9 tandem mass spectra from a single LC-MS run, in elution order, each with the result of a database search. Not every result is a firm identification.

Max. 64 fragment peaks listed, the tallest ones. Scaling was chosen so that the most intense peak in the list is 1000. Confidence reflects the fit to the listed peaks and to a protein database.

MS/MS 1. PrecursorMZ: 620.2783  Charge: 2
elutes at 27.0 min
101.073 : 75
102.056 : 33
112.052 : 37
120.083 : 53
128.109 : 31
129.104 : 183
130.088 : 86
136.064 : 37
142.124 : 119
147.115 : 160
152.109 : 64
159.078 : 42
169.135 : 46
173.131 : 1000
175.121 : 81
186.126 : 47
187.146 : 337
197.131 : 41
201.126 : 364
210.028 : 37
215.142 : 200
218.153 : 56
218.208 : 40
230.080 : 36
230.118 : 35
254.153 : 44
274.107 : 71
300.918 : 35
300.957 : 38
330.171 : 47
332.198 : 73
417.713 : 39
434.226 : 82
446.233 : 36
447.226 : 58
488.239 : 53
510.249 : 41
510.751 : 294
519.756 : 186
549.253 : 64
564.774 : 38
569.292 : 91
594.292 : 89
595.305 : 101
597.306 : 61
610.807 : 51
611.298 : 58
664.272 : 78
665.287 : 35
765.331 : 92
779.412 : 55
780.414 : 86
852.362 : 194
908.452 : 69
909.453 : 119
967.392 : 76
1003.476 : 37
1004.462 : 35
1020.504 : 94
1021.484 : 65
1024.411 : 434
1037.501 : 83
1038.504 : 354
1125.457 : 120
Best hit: LTGDSTDDQMR as its M+1 isotope
Est. probability: 99%
Modifications: none
Labelled peaks:
101.073 : 75 immonium Q
102.056 : 33 none
112.052 : 37 none
120.083 : 53 none
128.109 : 31 none
129.104 : 183 none
130.088 : 86 none
136.064 : 37 none
142.124 : 119 none
147.115 : 160 none
152.109 : 64 none
159.078 : 42 none
169.135 : 46 none
173.131 : 1000 none
175.121 : 81 y1
186.126 : 47 none
187.146 : 337 a2
197.131 : 41 b2-H2O
201.126 : 364 none
210.028 : 37 none
215.142 : 200 b2
218.153 : 56 none
218.208 : 40 none
230.080 : 36 none
230.118 : 35 none
254.153 : 44 b3-H2O
274.107 : 71 int TGD
300.918 : 35 none
300.957 : 38 none
330.171 : 47 none
332.198 : 73 none
417.713 : 39 none
434.226 : 82 y3
446.233 : 36 none
447.226 : 58 none
488.239 : 53 none
510.249 : 41 none
510.751 : 294 none
519.756 : 186 none
549.253 : 64 y4
564.774 : 38 none
569.292 : 91 none
594.292 : 89 none
595.305 : 101 none
597.306 : 61 none
610.807 : 51 none
611.298 : 58 none
664.272 : 78 y5
665.287 : 35 none
765.331 : 92 y6
779.412 : 55 none
780.414 : 86 none
852.362 : 194 y7
908.452 : 69 none
909.453 : 119 none
967.392 : 76 y8
1003.476 : 37 none
1004.462 : 35 none
1020.504 : 94 none
1021.484 : 65 none
1024.411 : 434 y9
1037.501 : 83 none
1038.504 : 354 none
1125.457 : 120 y10

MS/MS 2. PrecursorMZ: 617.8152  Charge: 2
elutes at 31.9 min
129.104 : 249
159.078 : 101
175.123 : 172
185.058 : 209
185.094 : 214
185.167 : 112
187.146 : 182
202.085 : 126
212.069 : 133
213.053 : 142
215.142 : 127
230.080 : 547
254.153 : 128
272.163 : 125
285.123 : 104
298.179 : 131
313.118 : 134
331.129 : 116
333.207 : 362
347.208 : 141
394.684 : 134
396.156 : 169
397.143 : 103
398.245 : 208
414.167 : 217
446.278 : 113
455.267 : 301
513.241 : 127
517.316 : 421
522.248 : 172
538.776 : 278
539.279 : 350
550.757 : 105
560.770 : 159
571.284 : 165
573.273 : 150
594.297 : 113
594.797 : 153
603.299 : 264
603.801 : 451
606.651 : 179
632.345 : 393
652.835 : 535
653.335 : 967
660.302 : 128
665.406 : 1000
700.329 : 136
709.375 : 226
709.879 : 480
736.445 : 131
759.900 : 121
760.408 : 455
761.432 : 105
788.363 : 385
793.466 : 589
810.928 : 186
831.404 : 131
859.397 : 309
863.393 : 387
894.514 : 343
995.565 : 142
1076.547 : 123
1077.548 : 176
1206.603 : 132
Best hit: IGTVYEHMQR as its M+1 isotope
Est. probability: 90%
Modifications: none
Labelled peaks:
129.104 : 249 none
159.078 : 101 none
175.123 : 172 y1
185.058 : 209 none
185.094 : 214 none
185.167 : 112 none
187.146 : 182 none
202.085 : 126 none
212.069 : 133 none
213.053 : 142 none
215.142 : 127 none
230.080 : 547 none
254.153 : 128 b3-H2O
272.163 : 125 b3
285.123 : 104 none
298.179 : 131 none
313.118 : 134 none
331.129 : 116 none
333.207 : 362 none
347.208 : 141 none
394.684 : 134 none
396.156 : 169 none
397.143 : 103 none
398.245 : 208 none
414.167 : 217 none
446.278 : 113 none
455.267 : 301 none
513.241 : 127 none
517.316 : 421 none
522.248 : 172 none
538.776 : 278 none
539.279 : 350 none
550.757 : 105 none
560.770 : 159 y9²⁺
571.284 : 165 y4
573.273 : 150 none
594.297 : 113 none
594.797 : 153 none
603.299 : 264 none
603.801 : 451 none
606.651 : 179 none
632.345 : 393 none
652.835 : 535 none
653.335 : 967 none
660.302 : 128 none
665.406 : 1000 none
700.329 : 136 y5
709.375 : 226 none
709.879 : 480 none
736.445 : 131 none
759.900 : 121 none
760.408 : 455 none
761.432 : 105 none
788.363 : 385 none
793.466 : 589 none
810.928 : 186 none
831.404 : 131 none
859.397 : 309 none
863.393 : 387 y6
894.514 : 343 none
995.565 : 142 none
1076.547 : 123 none
1077.548 : 176 none
1206.603 : 132 none

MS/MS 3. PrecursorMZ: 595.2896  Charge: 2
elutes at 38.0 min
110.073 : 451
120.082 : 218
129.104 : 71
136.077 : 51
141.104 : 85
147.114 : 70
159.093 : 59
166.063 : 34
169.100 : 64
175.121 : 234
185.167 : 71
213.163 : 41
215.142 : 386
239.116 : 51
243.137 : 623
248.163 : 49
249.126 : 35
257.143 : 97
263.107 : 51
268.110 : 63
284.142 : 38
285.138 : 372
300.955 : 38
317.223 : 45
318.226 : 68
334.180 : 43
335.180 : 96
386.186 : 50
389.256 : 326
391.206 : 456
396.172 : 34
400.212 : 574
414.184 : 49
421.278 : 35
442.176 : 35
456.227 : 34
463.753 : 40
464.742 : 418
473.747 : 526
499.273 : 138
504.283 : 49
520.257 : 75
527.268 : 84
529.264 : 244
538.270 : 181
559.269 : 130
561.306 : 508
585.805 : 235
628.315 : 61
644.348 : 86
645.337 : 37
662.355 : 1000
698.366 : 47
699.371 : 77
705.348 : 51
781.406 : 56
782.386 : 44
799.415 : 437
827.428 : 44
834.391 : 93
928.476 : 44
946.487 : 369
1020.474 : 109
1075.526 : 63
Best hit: APWEVNDETK as its M+1 isotope
Est. probability: 85%
Modifications: none
Labelled peaks:
110.073 : 451 none
120.082 : 218 none
129.104 : 71 y1-H2O
136.077 : 51 none
141.104 : 85 a2
147.114 : 70 y1
159.093 : 59 immonium W
166.063 : 34 none
169.100 : 64 b2
175.121 : 234 none
185.167 : 71 none
213.163 : 41 none
215.142 : 386 none
239.116 : 51 none
243.137 : 623 none
248.163 : 49 y2
249.126 : 35 none
257.143 : 97 none
263.107 : 51 none
268.110 : 63 none
284.142 : 38 none
285.138 : 372 none
300.955 : 38 none
317.223 : 45 none
318.226 : 68 none
334.180 : 43 none
335.180 : 96 none
386.186 : 50 none
389.256 : 326 none
391.206 : 456 none
396.172 : 34 none
400.212 : 574 none
414.184 : 49 none
421.278 : 35 none
442.176 : 35 none
456.227 : 34 none
463.753 : 40 none
464.742 : 418 none
473.747 : 526 none
499.273 : 138 none
504.283 : 49 none
520.257 : 75 none
527.268 : 84 none
529.264 : 244 none
538.270 : 181 none
559.269 : 130 y9²⁺
561.306 : 508 none
585.805 : 235 none
628.315 : 61 none
644.348 : 86 none
645.337 : 37 none
662.355 : 1000 none
698.366 : 47 none
699.371 : 77 none
705.348 : 51 y6
781.406 : 56 none
782.386 : 44 none
799.415 : 437 none
827.428 : 44 none
834.391 : 93 y7
928.476 : 44 none
946.487 : 369 none
1020.474 : 109 y8
1075.526 : 63 none

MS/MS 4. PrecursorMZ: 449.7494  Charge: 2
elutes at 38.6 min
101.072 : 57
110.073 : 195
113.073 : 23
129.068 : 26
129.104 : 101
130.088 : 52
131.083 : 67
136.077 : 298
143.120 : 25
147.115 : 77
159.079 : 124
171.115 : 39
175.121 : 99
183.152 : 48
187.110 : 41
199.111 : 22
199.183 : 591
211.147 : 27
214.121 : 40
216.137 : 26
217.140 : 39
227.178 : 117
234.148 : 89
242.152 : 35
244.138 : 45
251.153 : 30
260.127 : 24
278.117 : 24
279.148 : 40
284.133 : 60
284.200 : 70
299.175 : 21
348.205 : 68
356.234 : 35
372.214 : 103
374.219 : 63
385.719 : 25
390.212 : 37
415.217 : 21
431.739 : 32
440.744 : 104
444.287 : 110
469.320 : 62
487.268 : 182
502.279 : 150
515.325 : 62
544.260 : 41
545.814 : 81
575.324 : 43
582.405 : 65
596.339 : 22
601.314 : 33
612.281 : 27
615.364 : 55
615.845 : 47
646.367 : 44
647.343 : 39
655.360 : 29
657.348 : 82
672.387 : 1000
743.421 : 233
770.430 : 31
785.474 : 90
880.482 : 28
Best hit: GALLEHMK
Est. probability: 75%
Labelled peaks:
101.072 : 57 a2
110.073 : 195 immonium H
113.073 : 23 none
129.068 : 26 b2
129.104 : 101 y1-H2O
130.088 : 52 y1-NH3
131.083 : 67 none
136.077 : 298 none
143.120 : 25 none
147.115 : 77 y1
159.079 : 124 none
171.115 : 39 none
175.121 : 99 none
183.152 : 48 none
187.110 : 41 none
199.111 : 22 none
199.183 : 591 none
211.147 : 27 none
214.121 : 40 none
216.137 : 26 none
217.140 : 39 none
227.178 : 117 none
234.148 : 89 none
242.152 : 35 b3
244.138 : 45 none
251.153 : 30 none
260.127 : 24 none
278.117 : 24 none
279.148 : 40 none
284.133 : 60 none
284.200 : 70 none
299.175 : 21 none
348.205 : 68 none
356.234 : 35 none
372.214 : 103 none
374.219 : 63 none
385.719 : 25 y6²⁺
390.212 : 37 none
415.217 : 21 y3
431.739 : 32 none
440.744 : 104 parent-H2O²⁺
444.287 : 110 none
469.320 : 62 none
487.268 : 182 none
502.279 : 150 none
515.325 : 62 none
544.260 : 41 y4
545.814 : 81 none
575.324 : 43 none
582.405 : 65 none
596.339 : 22 none
601.314 : 33 none
612.281 : 27 none
615.364 : 55 none
615.845 : 47 none
646.367 : 44 none
647.343 : 39 none
655.360 : 29 none
657.348 : 82 y5
672.387 : 1000 none
743.421 : 233 none
770.430 : 31 y6
785.474 : 90 none
880.482 : 28 none

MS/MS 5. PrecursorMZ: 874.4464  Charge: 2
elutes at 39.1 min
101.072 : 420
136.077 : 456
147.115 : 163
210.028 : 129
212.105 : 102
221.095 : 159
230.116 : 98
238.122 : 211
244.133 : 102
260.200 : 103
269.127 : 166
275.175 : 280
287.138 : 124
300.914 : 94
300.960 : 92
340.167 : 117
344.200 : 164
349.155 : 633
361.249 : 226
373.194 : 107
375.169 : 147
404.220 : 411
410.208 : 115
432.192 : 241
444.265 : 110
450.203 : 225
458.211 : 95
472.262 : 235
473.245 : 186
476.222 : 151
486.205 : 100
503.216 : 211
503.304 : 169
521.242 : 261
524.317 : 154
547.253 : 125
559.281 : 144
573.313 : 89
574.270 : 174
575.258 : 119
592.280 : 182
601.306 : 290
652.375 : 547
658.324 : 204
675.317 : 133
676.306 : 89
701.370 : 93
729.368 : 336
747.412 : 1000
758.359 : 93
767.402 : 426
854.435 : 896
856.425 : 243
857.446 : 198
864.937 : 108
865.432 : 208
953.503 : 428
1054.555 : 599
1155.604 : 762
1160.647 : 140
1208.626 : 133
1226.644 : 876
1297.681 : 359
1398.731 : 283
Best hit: YGQTAATTVSN(deam)GAYTIK as its M+1 isotope
Est. probability: 90%
Modifications: deamidation on N11
Labelled peaks:
101.072 : 420 immonium Q
136.077 : 456 immonium Y
147.115 : 163 y1
210.028 : 129 none
212.105 : 102 int QT-H2O
221.095 : 159 b2
230.116 : 98 int QT
238.122 : 211 none
244.133 : 102 int TAA
260.200 : 103 y2
269.127 : 166 int GQT-H2O
275.175 : 280 none
287.138 : 124 int GQT
300.914 : 94 none
300.960 : 92 none
340.167 : 117 none
344.200 : 164 none
349.155 : 633 b3
361.249 : 226 y3
373.194 : 107 none
375.169 : 147 none
404.220 : 411 none
410.208 : 115 none
432.192 : 241 b4-H2O
444.265 : 110 none
450.203 : 225 b4
458.211 : 95 none
472.262 : 235 none
473.245 : 186 none
476.222 : 151 none
486.205 : 100 none
503.216 : 211 none
503.304 : 169 none
521.242 : 261 b5
524.317 : 154 y4
547.253 : 125 none
559.281 : 144 none
573.313 : 89 none
574.270 : 174 b6-H2O
575.258 : 119 b6-NH3
592.280 : 182 b6
601.306 : 290 none
652.375 : 547 y6
658.324 : 204 none
675.317 : 133 b7-H2O
676.306 : 89 b7-NH3
701.370 : 93 none
729.368 : 336 none
747.412 : 1000 none
758.359 : 93 none
767.402 : 426 y7
854.435 : 896 y8
856.425 : 243 none
857.446 : 198 none
864.937 : 108 parent-H2O²⁺
865.432 : 208 parent-NH3²⁺
953.503 : 428 y9
1054.555 : 599 y10
1155.604 : 762 y11
1160.647 : 140 none
1208.626 : 133 y12-H2O
1226.644 : 876 y12
1297.681 : 359 y13
1398.731 : 283 y14

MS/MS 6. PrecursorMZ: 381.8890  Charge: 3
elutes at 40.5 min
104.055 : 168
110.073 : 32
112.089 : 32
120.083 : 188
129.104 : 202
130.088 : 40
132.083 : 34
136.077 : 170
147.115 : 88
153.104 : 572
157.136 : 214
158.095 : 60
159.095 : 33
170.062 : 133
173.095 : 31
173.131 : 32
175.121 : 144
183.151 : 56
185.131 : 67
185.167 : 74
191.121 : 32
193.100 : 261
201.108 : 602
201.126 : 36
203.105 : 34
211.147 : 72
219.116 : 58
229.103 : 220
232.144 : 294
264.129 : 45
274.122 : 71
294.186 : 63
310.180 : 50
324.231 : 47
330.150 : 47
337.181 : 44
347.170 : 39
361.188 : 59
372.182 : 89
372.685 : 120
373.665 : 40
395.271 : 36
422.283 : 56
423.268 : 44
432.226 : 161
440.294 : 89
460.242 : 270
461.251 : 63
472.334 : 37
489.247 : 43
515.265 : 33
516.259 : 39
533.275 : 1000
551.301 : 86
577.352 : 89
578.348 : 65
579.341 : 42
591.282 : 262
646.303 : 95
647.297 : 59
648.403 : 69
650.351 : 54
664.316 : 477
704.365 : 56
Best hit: KTPIIMMT(-h2o)AR
Est. probability: 35%
Labelled peaks:
104.055 : 168 immonium M
110.073 : 32 none
112.089 : 32 immonium R-NH3
120.083 : 188 none
129.104 : 202 none
130.088 : 40 none
132.083 : 34 none
136.077 : 170 none
147.115 : 88 none
153.104 : 572 none
157.136 : 214 none
158.095 : 60 y1-NH3
159.095 : 33 none
170.062 : 133 none
173.095 : 31 none
173.131 : 32 none
175.121 : 144 y1
183.151 : 56 none
185.131 : 67 none
185.167 : 74 none
191.121 : 32 none
193.100 : 261 none
201.108 : 602 none
201.126 : 36 none
203.105 : 34 none
211.147 : 72 none
219.116 : 58 none
229.103 : 220 none
232.144 : 294 none
264.129 : 45 none
274.122 : 71 none
294.186 : 63 none
310.180 : 50 b3-NH3
324.231 : 47 none
330.150 : 47 none
337.181 : 44 none
347.170 : 39 none
361.188 : 59 none
372.182 : 89 none
372.685 : 120 none
373.665 : 40 none
395.271 : 36 none
422.283 : 56 b4-H2O
423.268 : 44 b4-NH3
432.226 : 161 none
440.294 : 89 b4
460.242 : 270 y4
461.251 : 63 none
472.334 : 37 none
489.247 : 43 none
515.265 : 33 none
516.259 : 39 none
533.275 : 1000 none
551.301 : 86 none
577.352 : 89 none
578.348 : 65 none
579.341 : 42 none
591.282 : 262 y5
646.303 : 95 none
647.297 : 59 none
648.403 : 69 none
650.351 : 54 none
664.316 : 477 none
704.365 : 56 y6

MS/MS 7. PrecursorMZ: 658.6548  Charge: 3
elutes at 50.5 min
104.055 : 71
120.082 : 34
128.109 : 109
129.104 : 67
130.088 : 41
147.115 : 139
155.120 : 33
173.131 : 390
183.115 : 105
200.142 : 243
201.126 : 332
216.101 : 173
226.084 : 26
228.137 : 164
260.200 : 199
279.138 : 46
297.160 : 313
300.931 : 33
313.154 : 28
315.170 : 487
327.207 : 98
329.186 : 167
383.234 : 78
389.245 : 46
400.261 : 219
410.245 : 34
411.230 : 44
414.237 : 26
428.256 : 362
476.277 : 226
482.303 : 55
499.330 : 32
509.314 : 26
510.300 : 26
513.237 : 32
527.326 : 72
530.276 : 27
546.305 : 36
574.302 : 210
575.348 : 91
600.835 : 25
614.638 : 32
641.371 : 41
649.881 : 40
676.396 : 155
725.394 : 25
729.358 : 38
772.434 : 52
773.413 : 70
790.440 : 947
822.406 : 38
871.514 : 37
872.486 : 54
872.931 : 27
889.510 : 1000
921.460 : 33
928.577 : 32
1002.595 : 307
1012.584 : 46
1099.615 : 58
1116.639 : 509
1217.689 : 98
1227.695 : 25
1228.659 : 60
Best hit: none found

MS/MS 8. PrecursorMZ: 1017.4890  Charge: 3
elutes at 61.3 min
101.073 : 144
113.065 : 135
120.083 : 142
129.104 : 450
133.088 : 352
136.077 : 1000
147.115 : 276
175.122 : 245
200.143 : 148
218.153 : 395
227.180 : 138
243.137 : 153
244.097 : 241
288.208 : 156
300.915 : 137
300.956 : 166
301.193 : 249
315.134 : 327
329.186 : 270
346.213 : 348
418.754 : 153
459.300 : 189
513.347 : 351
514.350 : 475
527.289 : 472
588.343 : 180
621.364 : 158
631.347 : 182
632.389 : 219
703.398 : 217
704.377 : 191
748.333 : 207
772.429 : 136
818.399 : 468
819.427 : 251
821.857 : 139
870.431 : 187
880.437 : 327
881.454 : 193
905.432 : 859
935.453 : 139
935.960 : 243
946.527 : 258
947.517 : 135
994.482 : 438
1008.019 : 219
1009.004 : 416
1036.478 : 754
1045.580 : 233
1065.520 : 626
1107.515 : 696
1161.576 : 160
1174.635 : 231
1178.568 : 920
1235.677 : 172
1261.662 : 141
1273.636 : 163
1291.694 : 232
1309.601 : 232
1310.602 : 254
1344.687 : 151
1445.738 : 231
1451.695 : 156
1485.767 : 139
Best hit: GWHN(deam)QENQSEVADYVLLANGSDFWLR as its M+1 isotope
Est. probability: 30%
Next best: GWHNQEN(deam)QSEVADYVLLANGSDFWLR as its M+1 isotope 25%; GWHNQENQSEVADYVLLANGSDFWLR as its M+2 isotope 15%; GWHNQ(deam)ENQSEVADYVLLANGSDFWLR as its M+1 isotope 10%
Labelled peaks, taking the likeliest candidate:
101.073 : 144 immonium Q
113.065 : 135 none
120.083 : 142 immonium F
129.104 : 450 none
133.088 : 352 none
136.077 : 1000 immonium Y
147.115 : 276 none
175.122 : 245 y1
200.143 : 148 none
218.153 : 395 none
227.180 : 138 none
243.137 : 153 none
244.097 : 241 none
288.208 : 156 y2
300.915 : 137 none
300.956 : 166 none
301.193 : 249 none
315.134 : 327 none
329.186 : 270 none
346.213 : 348 none
418.754 : 153 none
459.300 : 189 none
513.347 : 351 none
514.350 : 475 none
527.289 : 472 none
588.343 : 180 none
621.364 : 158 y4
631.347 : 182 none
632.389 : 219 none
703.398 : 217 none
704.377 : 191 none
748.333 : 207 none
772.429 : 136 none
818.399 : 468 none
819.427 : 251 none
821.857 : 139 none
870.431 : 187 y15²⁺
880.437 : 327 y7
881.454 : 193 none
905.432 : 859 none
935.453 : 139 none
935.960 : 243 none
946.527 : 258 none
947.517 : 135 none
994.482 : 438 y8
1008.019 : 219 none
1009.004 : 416 none
1036.478 : 754 none
1045.580 : 233 none
1065.520 : 626 y9
1107.515 : 696 none
1161.576 : 160 y10-NH3
1174.635 : 231 none
1178.568 : 920 none
1235.677 : 172 none
1261.662 : 141 none
1273.636 : 163 none
1291.694 : 232 y11
1309.601 : 232 none
1310.602 : 254 none
1344.687 : 151 none
1445.738 : 231 none
1451.695 : 156 none
1485.767 : 139 none

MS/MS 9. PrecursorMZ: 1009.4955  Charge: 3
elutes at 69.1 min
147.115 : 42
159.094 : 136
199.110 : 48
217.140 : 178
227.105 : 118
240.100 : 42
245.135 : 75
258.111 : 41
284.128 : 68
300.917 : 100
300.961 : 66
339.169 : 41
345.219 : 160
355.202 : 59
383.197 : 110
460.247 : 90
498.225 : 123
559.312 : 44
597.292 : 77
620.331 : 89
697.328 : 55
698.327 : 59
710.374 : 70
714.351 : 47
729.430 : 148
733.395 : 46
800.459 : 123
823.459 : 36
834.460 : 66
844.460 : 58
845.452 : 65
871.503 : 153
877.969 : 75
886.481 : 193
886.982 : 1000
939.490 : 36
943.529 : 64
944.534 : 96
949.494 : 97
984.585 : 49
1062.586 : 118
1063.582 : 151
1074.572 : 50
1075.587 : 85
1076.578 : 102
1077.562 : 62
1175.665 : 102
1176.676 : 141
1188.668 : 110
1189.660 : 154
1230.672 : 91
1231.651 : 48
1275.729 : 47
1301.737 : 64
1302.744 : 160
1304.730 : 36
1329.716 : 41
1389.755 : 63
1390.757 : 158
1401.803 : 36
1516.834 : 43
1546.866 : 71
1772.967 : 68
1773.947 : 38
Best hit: EQVEGFGYNAATNEWVDMIAAGIVDPTK as its M+1 isotope
Est. probability: 85%
Modifications: none
Labelled peaks:
147.115 : 42 y1
159.094 : 136 immonium W
199.110 : 48 none
217.140 : 178 none
227.105 : 118 none
240.100 : 42 b2-H2O
245.135 : 75 none
258.111 : 41 b2
284.128 : 68 none
300.917 : 100 none
300.961 : 66 none
339.169 : 41 b3-H2O
345.219 : 160 y3
355.202 : 59 none
383.197 : 110 none
460.247 : 90 y4
498.225 : 123 none
559.312 : 44 y5
597.292 : 77 none
620.331 : 89 none
697.328 : 55 none
698.327 : 59 none
710.374 : 70 none
714.351 : 47 none
729.430 : 148 y7
733.395 : 46 none
800.459 : 123 y8
823.459 : 36 none
834.460 : 66 none
844.460 : 58 none
845.452 : 65 none
871.503 : 153 y9
877.969 : 75 none
886.481 : 193 none
886.982 : 1000 none
939.490 : 36 none
943.529 : 64 none
944.534 : 96 none
949.494 : 97 none
984.585 : 49 y10
1062.586 : 118 none
1063.582 : 151 none
1074.572 : 50 none
1075.587 : 85 none
1076.578 : 102 none
1077.562 : 62 none
1175.665 : 102 none
1176.676 : 141 none
1188.668 : 110 none
1189.660 : 154 none
1230.672 : 91 y12
1231.651 : 48 none
1275.729 : 47 none
1301.737 : 64 none
1302.744 : 160 none
1304.730 : 36 none
1329.716 : 41 y13
1389.755 : 63 none
1390.757 : 158 none
1401.803 : 36 none
1516.834 : 43 none
1546.866 : 71 none
1772.967 : 68 none
1773.947 : 38 none

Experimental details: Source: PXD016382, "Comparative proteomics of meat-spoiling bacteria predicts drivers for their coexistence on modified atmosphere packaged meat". Recorded for this sample: material: bacterial cells; medium: meat simulation medium; time: exponential growth phase. Proteins were cut into peptides with trypsin. Setup: Q Exactive HF-X, HCD.